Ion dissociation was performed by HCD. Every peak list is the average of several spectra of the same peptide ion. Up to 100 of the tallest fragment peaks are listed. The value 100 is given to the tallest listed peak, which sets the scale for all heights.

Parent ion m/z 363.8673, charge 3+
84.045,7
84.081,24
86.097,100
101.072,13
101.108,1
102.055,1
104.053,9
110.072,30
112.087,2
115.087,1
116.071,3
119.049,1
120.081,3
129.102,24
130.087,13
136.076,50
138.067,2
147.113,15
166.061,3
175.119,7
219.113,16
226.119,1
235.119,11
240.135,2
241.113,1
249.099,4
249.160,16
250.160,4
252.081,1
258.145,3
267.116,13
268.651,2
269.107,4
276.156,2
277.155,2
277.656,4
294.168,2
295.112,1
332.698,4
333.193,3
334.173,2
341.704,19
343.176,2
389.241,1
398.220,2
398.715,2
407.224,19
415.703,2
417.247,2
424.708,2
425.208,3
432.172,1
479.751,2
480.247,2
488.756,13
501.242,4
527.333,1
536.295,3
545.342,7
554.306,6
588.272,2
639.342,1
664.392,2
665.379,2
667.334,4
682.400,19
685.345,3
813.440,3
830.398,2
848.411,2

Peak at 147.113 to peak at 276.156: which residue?
The step is 129.043; glutamate (E) has residue mass 129.043 and matches it.

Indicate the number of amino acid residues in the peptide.
It contains 8 residues.

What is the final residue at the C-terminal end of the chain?
Residue: lysine (K).

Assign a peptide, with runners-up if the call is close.
LYMHRIEK 99%

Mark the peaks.
84.045 [imm. E-H2O]; 84.081 [imm. K-NH3]; 86.097 [imm. L/I]; 101.108 [imm. K]; 102.055 [imm. E]; 104.053 [imm. M]; 110.072 [imm. H]; 112.087 [imm. R-NH3]; 129.102 [y1-H2O]; 130.087 [y1-NH3]; 136.076 [imm. Y]; 147.113 [y1]; 241.113 [int MH-CO]; 249.160 [a2]; 250.160 [a2 13C]; 258.145 [y2-H2O]; 267.116 [int YM-CO]; 269.107 [int MH]; 276.156 [y2]; 277.155 [b2]; 294.168 [int HR]; 295.112 [int YM]; 332.698 [y5-H2O^2+]; 333.193 [y5-NH3^2+]; 341.704 [y5^2+]; 389.241 [y3]; 398.220 [y6-H2O^2+]; 398.715 [b6-H2O^2+]; 407.224 [y6^2+]; 425.208 [int MHR]; 432.172 [int YMH]; 479.751 [y7-H2O^2+]; 480.247 [y7-NH3^2+]; 488.756 [y7^2+]; 527.333 [y4-H2O]; 536.295 [int HRIE]; 545.342 [y4]; 588.272 [int YMHR]; 664.392 [y5-H2O]; 665.379 [y5-NH3]; 682.400 [y5]; 813.440 [y6]

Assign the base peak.
The signal at m/z 86.097 corresponds to imm. L/I, namely the immonium ion of leucine or isoleucine.